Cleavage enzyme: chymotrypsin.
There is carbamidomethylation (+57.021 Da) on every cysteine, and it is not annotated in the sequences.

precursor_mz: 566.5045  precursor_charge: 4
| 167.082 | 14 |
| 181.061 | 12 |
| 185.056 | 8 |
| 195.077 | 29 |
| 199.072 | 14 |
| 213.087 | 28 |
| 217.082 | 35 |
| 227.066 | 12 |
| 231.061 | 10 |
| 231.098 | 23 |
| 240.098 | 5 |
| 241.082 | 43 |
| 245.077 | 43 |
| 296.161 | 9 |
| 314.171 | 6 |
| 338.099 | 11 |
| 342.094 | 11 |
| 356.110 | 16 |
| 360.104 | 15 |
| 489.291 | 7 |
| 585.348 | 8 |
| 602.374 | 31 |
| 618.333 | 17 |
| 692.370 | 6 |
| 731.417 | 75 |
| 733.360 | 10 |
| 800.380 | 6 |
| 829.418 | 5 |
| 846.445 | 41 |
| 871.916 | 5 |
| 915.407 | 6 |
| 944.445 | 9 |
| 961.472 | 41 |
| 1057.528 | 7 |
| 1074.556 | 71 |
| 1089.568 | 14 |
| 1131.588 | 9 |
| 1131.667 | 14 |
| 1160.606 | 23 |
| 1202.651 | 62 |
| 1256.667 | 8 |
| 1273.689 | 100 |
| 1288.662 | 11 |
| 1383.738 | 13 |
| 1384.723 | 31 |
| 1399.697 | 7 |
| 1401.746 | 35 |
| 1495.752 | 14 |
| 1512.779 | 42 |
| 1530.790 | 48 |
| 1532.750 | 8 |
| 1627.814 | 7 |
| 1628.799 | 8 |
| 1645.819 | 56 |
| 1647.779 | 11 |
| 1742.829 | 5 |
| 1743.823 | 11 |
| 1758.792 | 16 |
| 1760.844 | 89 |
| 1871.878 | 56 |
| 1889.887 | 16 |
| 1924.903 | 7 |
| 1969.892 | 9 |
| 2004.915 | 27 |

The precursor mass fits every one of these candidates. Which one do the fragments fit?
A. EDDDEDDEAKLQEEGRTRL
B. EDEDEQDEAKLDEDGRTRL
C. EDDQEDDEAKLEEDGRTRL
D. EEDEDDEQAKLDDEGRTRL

Answer: D

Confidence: 99%
Fragment matches:
mz,ion
217.082,internal ED-CO
227.066,internal ED-H2O
231.061,internal DD
231.098,a2
241.082,b2-H2O
245.077,internal ED
342.094,internal DED-H2O
356.110,b3-H2O
360.104,internal DED
585.348,y5-NH3
602.374,y5
692.370,y12-H2O++
731.417,y6
829.418,y7-NH3
846.445,y7
871.916,y15-H2O++
944.445,y8-NH3
961.472,y8
1057.528,y9-NH3
1074.556,y9
1202.651,y10
1256.667,y11-NH3
1273.689,y11
1383.738,y12-H2O
1384.723,y12-NH3
1401.746,y12
1512.779,y13-H2O
1530.790,y13
1627.814,y14-H2O
1628.799,y14-NH3
1645.819,y14
1742.829,y15-H2O
1743.823,y15-NH3
1760.844,y15
1871.878,y16-H2O
1889.887,y16
2004.915,y17